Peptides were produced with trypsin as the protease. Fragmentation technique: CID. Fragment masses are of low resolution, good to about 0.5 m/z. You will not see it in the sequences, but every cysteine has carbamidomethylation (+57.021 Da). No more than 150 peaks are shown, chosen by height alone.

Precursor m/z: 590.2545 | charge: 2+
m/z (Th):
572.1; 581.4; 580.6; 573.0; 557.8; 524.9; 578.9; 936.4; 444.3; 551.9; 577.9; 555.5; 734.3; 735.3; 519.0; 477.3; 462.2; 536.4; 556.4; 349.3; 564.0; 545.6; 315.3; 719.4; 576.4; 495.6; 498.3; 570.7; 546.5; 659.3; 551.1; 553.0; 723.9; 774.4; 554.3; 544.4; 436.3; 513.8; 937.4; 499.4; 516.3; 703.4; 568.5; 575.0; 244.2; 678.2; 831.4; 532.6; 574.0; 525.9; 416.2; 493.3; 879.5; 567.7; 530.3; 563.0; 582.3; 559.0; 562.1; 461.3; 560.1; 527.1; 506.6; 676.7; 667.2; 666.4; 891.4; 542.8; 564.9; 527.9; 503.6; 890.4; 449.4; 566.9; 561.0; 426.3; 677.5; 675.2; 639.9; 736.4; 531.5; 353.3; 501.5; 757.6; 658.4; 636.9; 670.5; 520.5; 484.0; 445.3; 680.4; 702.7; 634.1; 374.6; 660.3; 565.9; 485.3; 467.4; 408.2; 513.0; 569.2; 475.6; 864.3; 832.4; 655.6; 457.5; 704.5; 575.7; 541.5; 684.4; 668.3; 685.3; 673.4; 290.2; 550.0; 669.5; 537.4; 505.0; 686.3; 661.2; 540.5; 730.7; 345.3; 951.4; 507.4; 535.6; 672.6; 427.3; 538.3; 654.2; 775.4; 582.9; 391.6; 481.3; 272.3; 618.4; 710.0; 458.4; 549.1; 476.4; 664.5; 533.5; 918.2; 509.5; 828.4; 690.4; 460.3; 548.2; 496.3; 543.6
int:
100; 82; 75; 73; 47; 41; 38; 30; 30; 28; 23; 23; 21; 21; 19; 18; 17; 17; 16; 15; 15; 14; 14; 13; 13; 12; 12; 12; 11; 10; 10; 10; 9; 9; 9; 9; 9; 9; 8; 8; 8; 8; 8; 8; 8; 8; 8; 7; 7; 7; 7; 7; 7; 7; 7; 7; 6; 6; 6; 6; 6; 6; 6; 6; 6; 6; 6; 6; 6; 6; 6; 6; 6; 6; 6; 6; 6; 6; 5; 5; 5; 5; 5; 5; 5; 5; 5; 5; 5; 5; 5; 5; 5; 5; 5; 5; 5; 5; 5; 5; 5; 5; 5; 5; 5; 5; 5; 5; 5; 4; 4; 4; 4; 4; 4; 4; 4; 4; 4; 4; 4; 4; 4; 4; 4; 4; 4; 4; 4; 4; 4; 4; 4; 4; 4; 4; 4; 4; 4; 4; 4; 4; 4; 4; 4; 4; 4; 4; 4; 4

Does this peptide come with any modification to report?
No, there is none to report.

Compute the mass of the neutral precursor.
1178.494 Da = 2 × (m/z − 1.00728).

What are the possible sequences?
DQGCEIQSSR
Confidence in the match: high

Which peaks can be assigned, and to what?
y3 (349.3), b4-NH3 (444.3), b4-NH3 iso1 (445.3), b4 (461.3), y4 (477.3), precursor-H2O^2 (581.4), b6 (703.4), b6 iso1 (704.5), y6 (719.4), b7 (831.4), b7 iso1 (832.4), y7 (879.5), y8 (936.4), y8 iso1 (937.4)